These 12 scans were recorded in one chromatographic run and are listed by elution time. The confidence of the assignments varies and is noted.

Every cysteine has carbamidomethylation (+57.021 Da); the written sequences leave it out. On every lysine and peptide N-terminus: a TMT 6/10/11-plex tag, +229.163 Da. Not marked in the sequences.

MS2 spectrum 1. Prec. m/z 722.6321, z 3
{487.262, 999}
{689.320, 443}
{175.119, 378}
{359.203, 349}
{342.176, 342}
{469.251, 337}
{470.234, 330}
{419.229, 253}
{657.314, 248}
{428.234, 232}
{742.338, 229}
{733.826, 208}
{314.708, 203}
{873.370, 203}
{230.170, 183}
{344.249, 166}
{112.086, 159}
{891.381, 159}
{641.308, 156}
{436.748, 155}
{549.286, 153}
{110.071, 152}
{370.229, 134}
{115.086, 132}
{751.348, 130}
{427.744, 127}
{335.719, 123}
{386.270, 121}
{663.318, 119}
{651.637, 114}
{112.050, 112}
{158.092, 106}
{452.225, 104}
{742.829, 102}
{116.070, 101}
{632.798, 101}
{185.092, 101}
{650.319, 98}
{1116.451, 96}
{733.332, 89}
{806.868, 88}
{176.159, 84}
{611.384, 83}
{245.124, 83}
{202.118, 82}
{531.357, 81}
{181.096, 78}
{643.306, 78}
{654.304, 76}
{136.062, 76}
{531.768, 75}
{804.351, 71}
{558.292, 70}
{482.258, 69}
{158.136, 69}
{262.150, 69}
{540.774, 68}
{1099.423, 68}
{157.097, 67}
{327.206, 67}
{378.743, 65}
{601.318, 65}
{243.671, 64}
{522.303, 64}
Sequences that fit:
1. RQRS[+79.9663]DQDS[+79.9663]DSDQPSR [confident]
Mass error: +0.3 ppm
From protein: RNA polymerase-associated protein CTR9 homolog (CTR9, Q6PD62)
Organism: Homo sapiens
Measured neutral mass: 2164.874 Da
Residues whose order the peaks leave open: Q2-R3, S4-S8, S10-D11
Marked peaks: 112.09 Imm-R-NH3 | 157.10 internal PS-CO | 158.09 y1-NH3 | 175.12 y1 | 185.09 internal PS | 230.17 tag ion | 245.12 y2-NH3 | 262.15 y2 | 327.21 b3-NH3++ | 335.72 b3++ | 342.18 y3-NH3 | 359.20 y3 | 370.23 b4-H3PO4++ | 386.27 b1 | 427.74 b5-H3PO4++ | 469.25 y4-H2O | 470.23 y4-NH3 | 487.26 y4 | 549.29 b7-H3PO4++ | 689.32 y6 | 804.35 y7 | 873.37 y8-H3PO4 | 1116.45 y10-H3PO4

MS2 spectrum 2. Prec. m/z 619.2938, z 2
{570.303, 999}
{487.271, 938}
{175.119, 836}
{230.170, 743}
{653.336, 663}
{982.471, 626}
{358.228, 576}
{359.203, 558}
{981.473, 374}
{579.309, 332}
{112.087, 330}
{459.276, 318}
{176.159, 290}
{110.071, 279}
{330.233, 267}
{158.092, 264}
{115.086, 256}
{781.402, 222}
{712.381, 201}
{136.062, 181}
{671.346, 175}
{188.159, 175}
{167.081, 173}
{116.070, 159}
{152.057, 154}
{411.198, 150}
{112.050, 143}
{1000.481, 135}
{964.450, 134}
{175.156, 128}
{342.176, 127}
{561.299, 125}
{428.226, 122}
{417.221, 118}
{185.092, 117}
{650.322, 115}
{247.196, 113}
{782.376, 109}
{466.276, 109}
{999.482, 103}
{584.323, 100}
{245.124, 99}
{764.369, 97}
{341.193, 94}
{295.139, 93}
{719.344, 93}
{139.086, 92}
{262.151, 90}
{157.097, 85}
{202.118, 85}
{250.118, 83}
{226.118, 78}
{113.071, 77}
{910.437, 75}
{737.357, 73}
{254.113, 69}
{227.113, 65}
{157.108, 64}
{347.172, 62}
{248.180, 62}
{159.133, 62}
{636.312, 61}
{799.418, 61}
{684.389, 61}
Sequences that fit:
1. QEPQS[+79.9663]PSR [confident]
Mass error: +2.2 ppm
From protein: Splicing factor Cactin (CACTIN, Q8WUQ7)
Organism: Homo sapiens
Measured neutral mass: 1236.573 Da
Residues whose order the peaks leave open: none
Marked peaks: 112.09 Imm-R-NH3 | 157.10 internal PS-CO | 157.11 y1-H2O | 158.09 y1-NH3 | 167.08 internal PS-H2O | 175.12 y1 | 185.09 internal PS | 226.12 internal PQ | 230.17 tag ion | 245.12 y2-NH3 | 262.15 y2 | 330.23 a1 | 341.19 y3-H2O | 342.18 y3-NH3 | 358.23 b1 | 359.20 y3 | 428.23 y4-H3PO4 | 459.28 a2 | 487.27 b2 | 570.30 precursor-H3PO4++ | 584.32 b3 | 653.34 y6-H3PO4 | 684.39 a4 | 712.38 b4 | 781.40 b5-H3PO4 | 782.38 y7-H3PO4

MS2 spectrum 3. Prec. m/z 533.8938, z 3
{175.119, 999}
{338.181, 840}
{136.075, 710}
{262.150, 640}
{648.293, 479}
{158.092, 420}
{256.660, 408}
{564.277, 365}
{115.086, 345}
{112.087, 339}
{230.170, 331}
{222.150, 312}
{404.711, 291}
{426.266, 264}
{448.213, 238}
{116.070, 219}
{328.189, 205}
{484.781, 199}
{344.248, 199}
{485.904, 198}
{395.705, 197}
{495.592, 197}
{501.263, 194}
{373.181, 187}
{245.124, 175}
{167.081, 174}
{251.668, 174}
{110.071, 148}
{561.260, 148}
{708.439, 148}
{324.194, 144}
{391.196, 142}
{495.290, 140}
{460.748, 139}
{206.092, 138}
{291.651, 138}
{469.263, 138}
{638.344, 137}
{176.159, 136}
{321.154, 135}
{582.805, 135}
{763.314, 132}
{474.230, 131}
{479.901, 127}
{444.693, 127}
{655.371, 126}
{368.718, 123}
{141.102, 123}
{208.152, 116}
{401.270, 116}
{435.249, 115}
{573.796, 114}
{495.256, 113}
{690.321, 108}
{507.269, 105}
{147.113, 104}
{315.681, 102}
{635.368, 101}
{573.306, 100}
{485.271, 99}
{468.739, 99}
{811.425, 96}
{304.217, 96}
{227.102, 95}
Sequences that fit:
1. GRS[+79.9663]YDSSM[+15.9949]ESR [fairly confident]
Mass error: -0.2 ppm
From protein: Pre-mRNA-splicing factor CWC22 homolog (CWC22, Q9HCG8)
Organism: Homo sapiens
Measured neutral mass: 1598.660 Da
Residues whose order the peaks leave open: G1-R2, S3-D5, S6-M8
Marked peaks: 112.09 Imm-R-NH3 | 136.08 Imm-Y | 158.09 y1-NH3 | 175.12 y1 | 222.15 b2++ | 230.17 tag ion | 245.12 y2-NH3 | 256.66 b3-H3PO4++ | 262.15 y2 | 373.18 y3-H2O | 391.20 y3 | 395.71 b5-H3PO4++ | 426.27 b2-NH3 | 444.69 b5++ | 474.23 y4-CH4SO | 561.26 y5-CH4SO | 648.29 y6-CH4SO

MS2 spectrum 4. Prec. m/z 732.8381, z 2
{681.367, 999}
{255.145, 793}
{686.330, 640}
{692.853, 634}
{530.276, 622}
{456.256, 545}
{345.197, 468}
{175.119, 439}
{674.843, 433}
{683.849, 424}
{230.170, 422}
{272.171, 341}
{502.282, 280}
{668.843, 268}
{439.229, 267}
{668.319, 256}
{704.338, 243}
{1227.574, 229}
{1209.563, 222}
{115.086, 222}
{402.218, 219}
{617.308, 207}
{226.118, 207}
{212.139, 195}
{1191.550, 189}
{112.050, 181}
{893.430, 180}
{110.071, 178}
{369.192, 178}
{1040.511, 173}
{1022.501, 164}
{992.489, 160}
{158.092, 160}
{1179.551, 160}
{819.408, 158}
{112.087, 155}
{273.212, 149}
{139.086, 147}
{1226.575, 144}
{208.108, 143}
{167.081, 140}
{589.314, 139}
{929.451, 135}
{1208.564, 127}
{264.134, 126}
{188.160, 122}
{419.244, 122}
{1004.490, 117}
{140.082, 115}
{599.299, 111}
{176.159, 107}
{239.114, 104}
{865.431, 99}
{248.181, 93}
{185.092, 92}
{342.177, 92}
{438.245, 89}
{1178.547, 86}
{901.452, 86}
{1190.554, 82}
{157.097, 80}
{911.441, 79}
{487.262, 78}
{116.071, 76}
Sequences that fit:
1. DGQSS[+79.9663]PQPSPR [confident]
Mass error: +0.5 ppm
From protein: F-actin-uncapping protein LRRC16A (CARMIL1, Q5VZK9)
Organism: Homo sapiens
Measured neutral mass: 1463.662 Da
Residues whose order the peaks leave open: P6-Q7, P8-S9
Marked peaks: 112.09 Imm-R-NH3 | 157.10 internal PS-CO | 158.09 y1-NH3 | 167.08 internal PS-H2O | 175.12 y1 | 185.09 internal PS | 226.12 internal PQ | 230.17 tag ion | 255.15 y2-NH3 | 272.17 y2 | 342.18 y3-NH3 | 345.20 b1 | 402.22 b2 | 438.25 y4-H2O | 439.23 y4-NH3 | 456.26 y4 | 502.28 a3 | 530.28 b3 | 589.31 a4 | 599.30 b4-H2O | 617.31 b4 | 681.37 y6 | 683.85 precursor-H3PO4++ | 686.33 b5-H3PO4 | 911.44 b7-H3PO4 | 1022.50 y10-H3PO4

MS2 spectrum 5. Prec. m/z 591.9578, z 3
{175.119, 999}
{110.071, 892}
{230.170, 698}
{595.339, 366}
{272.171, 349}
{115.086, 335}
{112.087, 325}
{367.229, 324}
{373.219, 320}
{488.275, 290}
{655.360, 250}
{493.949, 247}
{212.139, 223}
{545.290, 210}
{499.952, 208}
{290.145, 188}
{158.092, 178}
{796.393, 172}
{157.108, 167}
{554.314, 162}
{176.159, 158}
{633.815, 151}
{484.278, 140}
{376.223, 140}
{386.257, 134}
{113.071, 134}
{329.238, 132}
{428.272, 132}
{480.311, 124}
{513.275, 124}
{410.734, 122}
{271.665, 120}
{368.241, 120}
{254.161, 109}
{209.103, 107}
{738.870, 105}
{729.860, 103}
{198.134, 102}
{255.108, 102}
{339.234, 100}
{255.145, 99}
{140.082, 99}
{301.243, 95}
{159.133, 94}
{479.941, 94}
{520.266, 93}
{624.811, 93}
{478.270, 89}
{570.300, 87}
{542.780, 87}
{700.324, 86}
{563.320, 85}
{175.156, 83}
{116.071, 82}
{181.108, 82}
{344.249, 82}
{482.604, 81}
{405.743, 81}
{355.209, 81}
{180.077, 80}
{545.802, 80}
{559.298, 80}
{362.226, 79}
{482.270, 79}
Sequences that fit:
1. HLDRS[+79.9663]PESDRPR [fairly confident]
2. HLDRSPES[+79.9663]DRPR [doubtful]
Mass error: -0.4 ppm
From protein: RNA-binding protein 15 (RBM15, Q96T37)
Organism: Homo sapiens
Measured neutral mass: 1772.852 Da
Residues whose order the peaks leave open: S5-D9
Marked peaks for the leading candidate: 110.07 Imm-H | 112.09 Imm-R-NH3 | 157.11 y1-H2O | 158.09 y1-NH3 | 175.12 y1 | 230.17 tag ion | 254.16 y2-H2O | 255.15 y2-NH3 | 272.17 y2 | 339.23 a1 | 367.23 b1 | 376.22 b4++ | 410.73 b5-H3PO4++ | 428.27 y3 | 480.31 b2 | 559.30 precursor-H3PO4+++ | 595.34 b3 | 624.81 b9-H3PO4++

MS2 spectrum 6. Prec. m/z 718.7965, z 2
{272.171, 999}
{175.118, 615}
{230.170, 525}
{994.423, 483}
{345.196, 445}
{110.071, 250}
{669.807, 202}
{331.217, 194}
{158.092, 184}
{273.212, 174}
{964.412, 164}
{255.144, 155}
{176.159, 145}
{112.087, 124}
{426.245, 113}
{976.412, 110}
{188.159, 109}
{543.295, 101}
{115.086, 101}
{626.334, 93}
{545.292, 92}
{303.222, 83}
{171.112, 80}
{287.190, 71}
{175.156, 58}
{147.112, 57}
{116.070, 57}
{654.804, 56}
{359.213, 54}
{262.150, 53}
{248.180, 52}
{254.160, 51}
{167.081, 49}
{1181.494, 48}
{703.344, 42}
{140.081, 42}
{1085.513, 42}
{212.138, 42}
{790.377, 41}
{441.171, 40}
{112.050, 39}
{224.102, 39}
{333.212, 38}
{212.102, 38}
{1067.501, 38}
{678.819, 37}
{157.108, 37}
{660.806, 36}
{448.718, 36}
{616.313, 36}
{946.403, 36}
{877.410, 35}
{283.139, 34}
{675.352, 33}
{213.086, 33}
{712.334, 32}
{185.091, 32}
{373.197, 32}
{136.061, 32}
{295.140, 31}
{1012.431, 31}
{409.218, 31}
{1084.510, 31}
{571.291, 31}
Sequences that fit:
1. DPSSSSSMS[+79.9663]SR [leaning]
2. DPSSSSSMSS[+79.9663]R [doubtful]
3. DPSSSSS[+79.9663]MSSR [doubtful]
From protein: Roundabout homolog 1 (ROBO1, Q9Y6N7)
Organism: Homo sapiens
Measured neutral mass: 1435.578 Da
Marked peaks for the leading candidate: 112.09 Imm-R-NH3 | 157.11 y1-H2O | 158.09 y1-NH3 | 175.12 y1 | 230.17 tag ion | 262.15 y2 | 345.20 b1 | 616.31 b4 | 669.81 precursor-H3PO4++ | 675.35 a5 | 703.34 b5 | 790.38 b6 | 877.41 b7 | 994.42 y10-H3PO4

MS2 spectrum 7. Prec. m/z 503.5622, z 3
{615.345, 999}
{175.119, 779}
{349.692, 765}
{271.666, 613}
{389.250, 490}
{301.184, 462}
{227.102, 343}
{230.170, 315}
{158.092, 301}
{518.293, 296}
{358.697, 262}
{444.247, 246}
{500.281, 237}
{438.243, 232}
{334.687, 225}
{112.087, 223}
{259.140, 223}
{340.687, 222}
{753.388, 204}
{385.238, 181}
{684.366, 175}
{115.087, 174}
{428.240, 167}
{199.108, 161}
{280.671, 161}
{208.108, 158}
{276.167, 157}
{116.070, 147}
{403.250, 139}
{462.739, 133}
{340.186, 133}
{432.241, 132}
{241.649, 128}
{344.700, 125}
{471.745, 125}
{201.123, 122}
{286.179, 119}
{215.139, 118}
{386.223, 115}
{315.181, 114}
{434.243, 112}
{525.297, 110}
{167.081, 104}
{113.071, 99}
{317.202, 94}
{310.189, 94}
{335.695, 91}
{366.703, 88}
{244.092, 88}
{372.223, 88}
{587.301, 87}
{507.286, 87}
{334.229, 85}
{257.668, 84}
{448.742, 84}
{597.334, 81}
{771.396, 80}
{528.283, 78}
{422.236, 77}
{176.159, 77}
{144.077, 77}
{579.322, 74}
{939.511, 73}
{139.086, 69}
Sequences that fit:
1. SS[+79.9663]RSS[+79.9663]PELTR [fairly confident]
2. S[+79.9663]SRSS[+79.9663]PELTR [doubtful]
3. SSRS[+79.9663]S[+79.9663]PELTR [doubtful]
Mass error: +0.8 ppm
From protein: Serine/arginine repetitive matrix protein 2 (SRRM2, Q9UQ35)
Organism: Homo sapiens
Measured neutral mass: 1507.665 Da
Residues whose order the peaks leave open: S2-S5
Marked peaks for the leading candidate: 112.09 Imm-R-NH3 | 158.09 y1-NH3 | 175.12 y1 | 230.17 tag ion | 259.14 y2-NH3 | 271.67 b3-H3PO4++ | 276.17 y2 | 315.18 b4-H3PO4++ | 317.20 b1 | 340.19 internal PEL | 372.22 y3-NH3 | 386.22 b2-H3PO4 | 389.25 y3 | 500.28 y4-H2O | 518.29 y4 | 597.33 y5-H2O | 615.35 y5 | 684.37 y6-H3PO4 | 771.40 y7-H3PO4

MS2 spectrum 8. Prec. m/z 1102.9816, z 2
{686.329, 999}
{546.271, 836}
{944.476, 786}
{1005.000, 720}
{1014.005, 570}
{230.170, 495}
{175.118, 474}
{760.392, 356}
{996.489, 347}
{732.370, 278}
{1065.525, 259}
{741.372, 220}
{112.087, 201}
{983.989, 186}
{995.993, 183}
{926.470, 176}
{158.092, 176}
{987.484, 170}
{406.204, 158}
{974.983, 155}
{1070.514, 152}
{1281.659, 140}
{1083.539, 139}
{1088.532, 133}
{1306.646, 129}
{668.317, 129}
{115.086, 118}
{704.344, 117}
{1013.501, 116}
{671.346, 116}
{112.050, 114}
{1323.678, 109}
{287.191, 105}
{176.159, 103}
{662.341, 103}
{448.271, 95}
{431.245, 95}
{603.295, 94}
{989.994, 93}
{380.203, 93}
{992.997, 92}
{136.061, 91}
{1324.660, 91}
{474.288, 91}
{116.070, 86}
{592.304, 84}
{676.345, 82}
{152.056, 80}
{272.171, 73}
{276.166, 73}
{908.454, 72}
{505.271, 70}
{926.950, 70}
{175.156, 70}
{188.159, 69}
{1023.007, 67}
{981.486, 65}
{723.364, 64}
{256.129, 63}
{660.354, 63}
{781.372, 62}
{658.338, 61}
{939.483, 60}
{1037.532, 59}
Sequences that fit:
1. GGSDGT[+79.9663]PRGS[+79.9663]PSPASVSSGR [tentative]
2. GGSDGT[+79.9663]PRGSPS[+79.9663]PASVSSGR [tentative]
From protein: Serine/threonine-protein kinase A-Raf (ARAF, P10398)
Organism: Homo sapiens
Measured neutral mass: 2203.949 Da
Marked peaks for the leading candidate: 112.09 Imm-R-NH3 | 158.09 y1-NH3 | 175.12 y1 | 230.17 tag ion | 256.13 internal SPA | 287.19 b1 | 406.20 y4 | 431.25 b3 | 505.27 y5 | 546.27 b4 | 592.30 y6 | 603.30 b5 | 662.34 y14-H3PO4++ | 686.33 b6-H3PO4 | 760.39 y8 | 926.47 y10-H2O | 939.48 b8-H3PO4 | 944.48 y10 | 1013.50 y11-H3PO4 | 1070.51 y12-H3PO4 | 1323.68 y14-H3PO4

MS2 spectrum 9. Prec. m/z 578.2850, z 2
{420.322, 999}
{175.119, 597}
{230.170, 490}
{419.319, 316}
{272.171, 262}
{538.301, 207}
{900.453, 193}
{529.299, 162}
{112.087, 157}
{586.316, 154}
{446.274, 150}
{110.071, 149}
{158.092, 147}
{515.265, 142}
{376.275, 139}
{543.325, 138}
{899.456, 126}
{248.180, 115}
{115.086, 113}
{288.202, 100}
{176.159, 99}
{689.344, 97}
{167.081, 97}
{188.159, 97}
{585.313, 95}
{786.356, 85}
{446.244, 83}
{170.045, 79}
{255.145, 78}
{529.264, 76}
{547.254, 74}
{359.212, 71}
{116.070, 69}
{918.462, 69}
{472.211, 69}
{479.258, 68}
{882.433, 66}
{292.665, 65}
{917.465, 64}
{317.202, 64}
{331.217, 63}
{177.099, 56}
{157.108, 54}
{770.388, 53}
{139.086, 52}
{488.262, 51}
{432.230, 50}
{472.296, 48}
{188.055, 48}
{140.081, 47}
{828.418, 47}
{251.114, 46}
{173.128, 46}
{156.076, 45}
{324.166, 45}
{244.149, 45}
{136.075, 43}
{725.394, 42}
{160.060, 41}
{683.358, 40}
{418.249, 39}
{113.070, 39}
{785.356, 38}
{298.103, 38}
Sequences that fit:
1. SES[+79.9663]PASLR [confident]
Mass error: +1.6 ppm
From protein: Isoform 8 of DNA (cytosine-5)-methyltransferase 3B (DNMT3B, Q9UBC3-8)
Organism: Homo sapiens
Measured neutral mass: 1154.555 Da
Residues whose order the peaks leave open: A5-S6
Marked peaks: 112.09 Imm-R-NH3 | 157.11 y1-H2O | 158.09 y1-NH3 | 175.12 y1 | 230.17 tag ion | 288.20 y2 | 317.20 b1 | 418.25 a2 | 446.24 b2 | 446.27 y4 | 515.27 b3-H3PO4 | 529.30 precursor-H3PO4++ | 543.33 y5 | 683.36 b5-H3PO4 | 770.39 b6-H3PO4

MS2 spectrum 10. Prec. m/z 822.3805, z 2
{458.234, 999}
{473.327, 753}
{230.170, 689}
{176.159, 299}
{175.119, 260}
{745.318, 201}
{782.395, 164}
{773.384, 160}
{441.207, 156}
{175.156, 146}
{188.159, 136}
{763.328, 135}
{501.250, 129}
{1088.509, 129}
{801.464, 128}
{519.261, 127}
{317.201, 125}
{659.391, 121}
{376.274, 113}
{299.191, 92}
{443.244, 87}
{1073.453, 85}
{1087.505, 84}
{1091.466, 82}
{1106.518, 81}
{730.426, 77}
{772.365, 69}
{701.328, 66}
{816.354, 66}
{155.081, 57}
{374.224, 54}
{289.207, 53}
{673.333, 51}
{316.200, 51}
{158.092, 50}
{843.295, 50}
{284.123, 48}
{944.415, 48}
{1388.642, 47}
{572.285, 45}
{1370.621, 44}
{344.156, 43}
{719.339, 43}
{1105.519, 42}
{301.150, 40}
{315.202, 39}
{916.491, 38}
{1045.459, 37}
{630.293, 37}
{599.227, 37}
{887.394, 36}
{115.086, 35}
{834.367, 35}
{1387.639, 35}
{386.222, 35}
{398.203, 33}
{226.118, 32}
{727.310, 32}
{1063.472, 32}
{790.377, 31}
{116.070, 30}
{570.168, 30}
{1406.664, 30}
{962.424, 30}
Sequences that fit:
1. SS[+79.9663]DEDAAGEPK [fairly confident]
2. S[+79.9663]SDEDAAGEPK [doubtful]
Mass error: -1.7 ppm
From protein: DNA-directed RNA polymerase III subunit RPC3 (POLR3C, Q9BUI4)
Organism: Homo sapiens
Measured neutral mass: 1642.746 Da
Residues whose order the peaks leave open: S2-D3, G8-E9
Marked peaks for the leading candidate: 230.17 tag ion | 284.12 internal GEP | 289.21 a1 | 317.20 b1 | 376.27 y1 | 386.22 b2-H3PO4 | 473.33 y2 | 501.25 b3-H3PO4 | 599.23 b3 | 630.29 b4-H3PO4 | 659.39 y4 | 730.43 y5 | 745.32 b5-H3PO4 | 773.38 precursor-H3PO4++ | 801.46 y6 | 816.35 b6-H3PO4 | 843.30 b5 | 887.39 b7-H3PO4 | 916.49 y7 | 944.42 b8-H3PO4 | 1073.45 b9-H3PO4

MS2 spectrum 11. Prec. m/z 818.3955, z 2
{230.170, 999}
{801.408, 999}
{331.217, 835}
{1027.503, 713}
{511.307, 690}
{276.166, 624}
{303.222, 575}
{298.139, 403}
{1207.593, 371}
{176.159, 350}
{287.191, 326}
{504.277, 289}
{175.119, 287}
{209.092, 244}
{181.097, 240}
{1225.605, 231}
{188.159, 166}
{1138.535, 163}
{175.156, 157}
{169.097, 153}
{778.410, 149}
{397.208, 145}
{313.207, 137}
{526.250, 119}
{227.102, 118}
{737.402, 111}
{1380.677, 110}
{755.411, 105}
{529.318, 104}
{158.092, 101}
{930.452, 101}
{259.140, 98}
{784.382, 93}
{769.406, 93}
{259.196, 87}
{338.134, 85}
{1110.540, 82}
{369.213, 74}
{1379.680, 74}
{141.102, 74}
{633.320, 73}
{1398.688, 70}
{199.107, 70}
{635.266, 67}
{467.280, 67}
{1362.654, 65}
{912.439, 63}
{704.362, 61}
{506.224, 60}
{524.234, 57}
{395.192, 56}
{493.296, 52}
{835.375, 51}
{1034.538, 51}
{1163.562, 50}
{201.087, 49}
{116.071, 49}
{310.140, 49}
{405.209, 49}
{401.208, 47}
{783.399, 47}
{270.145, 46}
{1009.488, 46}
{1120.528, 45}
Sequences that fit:
1. TPT[+79.9663]PEPAEVETR [confident]
Mass error: +0.5 ppm
From protein: Nuclear receptor-binding protein (NRBP1, Q9UHY1)
Organism: Homo sapiens
Measured neutral mass: 1634.776 Da
Residues whose order the peaks leave open: P2-T3
Marked peaks: 141.10 internal PA-CO | 158.09 y1-NH3 | 169.10 internal PA | 175.12 y1 | 199.11 internal PE-CO | 201.09 internal AE | 209.09 internal PE-H2O | 227.10 internal PE | 230.17 tag ion | 259.14 y2-NH3 | 276.17 y2 | 298.14 internal EPA | 303.22 a1 | 331.22 b1 | 395.19 internal PEPA | 397.21 internal PAEV | 401.21 y7++ | 405.21 y3 | 504.28 y4 | 511.31 b3-H3PO4 | 524.23 internal PEPAE | 526.25 internal PAEVE | 633.32 y5 | 704.36 y6 | 737.40 b5-H3PO4 | 769.41 precursor-H3PO4++ | 783.40 y7-H2O | 784.38 y7-NH3 | 801.41 y7 | 835.38 b5 | 912.44 y8-H2O | 930.45 y8 | 1009.49 y9-H2O | 1027.50 y9 | 1034.54 b8-H3PO4 | 1110.54 y10-H3PO4 | 1207.59 y11-H3PO4

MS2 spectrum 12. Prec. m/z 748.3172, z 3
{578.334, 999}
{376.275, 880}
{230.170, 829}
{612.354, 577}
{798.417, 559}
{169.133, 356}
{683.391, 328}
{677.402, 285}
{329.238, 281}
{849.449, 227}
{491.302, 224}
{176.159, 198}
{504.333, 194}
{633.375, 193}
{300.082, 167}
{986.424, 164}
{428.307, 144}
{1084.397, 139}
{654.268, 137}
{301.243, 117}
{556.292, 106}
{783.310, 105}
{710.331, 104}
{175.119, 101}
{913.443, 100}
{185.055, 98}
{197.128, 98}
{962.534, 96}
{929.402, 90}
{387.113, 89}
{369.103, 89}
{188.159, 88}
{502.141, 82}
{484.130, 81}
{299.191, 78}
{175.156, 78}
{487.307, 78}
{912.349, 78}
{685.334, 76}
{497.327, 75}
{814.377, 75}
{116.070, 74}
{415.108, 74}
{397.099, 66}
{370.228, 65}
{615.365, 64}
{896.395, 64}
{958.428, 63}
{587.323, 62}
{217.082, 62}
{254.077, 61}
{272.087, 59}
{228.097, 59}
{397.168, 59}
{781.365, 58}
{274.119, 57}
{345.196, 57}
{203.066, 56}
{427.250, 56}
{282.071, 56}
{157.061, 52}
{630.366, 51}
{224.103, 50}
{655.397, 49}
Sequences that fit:
1. VVS[+79.9663]DADDS[+79.9663]DSDAVSDK [tentative]
2. VVS[+79.9663]DADDSDS[+79.9663]DAVSDK [tentative]
From protein: Protein IWS1 homolog (IWS1, Q96ST2)
Organism: Homo sapiens
Measured neutral mass: 2241.930 Da
Marked peaks for the leading candidate: 185.06 internal DS-H2O | 203.07 internal DS | 230.17 tag ion | 301.24 a1 | 329.24 b1 | 376.28 y1 | 428.31 b2 | 491.30 y2 | 497.33 b3-H3PO4 | 578.33 y3 | 612.35 b4-H3PO4 | 677.40 y4 | 683.39 b5-H3PO4 | 710.33 b4 | 781.37 b5 | 798.42 b6-H3PO4 | 896.40 b6 | 913.44 b7-H3PO4

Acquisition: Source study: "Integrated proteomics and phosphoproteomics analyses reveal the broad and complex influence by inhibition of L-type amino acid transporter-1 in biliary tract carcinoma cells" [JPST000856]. Sample from Homo sapiens. The sample was digested using trypsin. Data were collected on Q Exactive.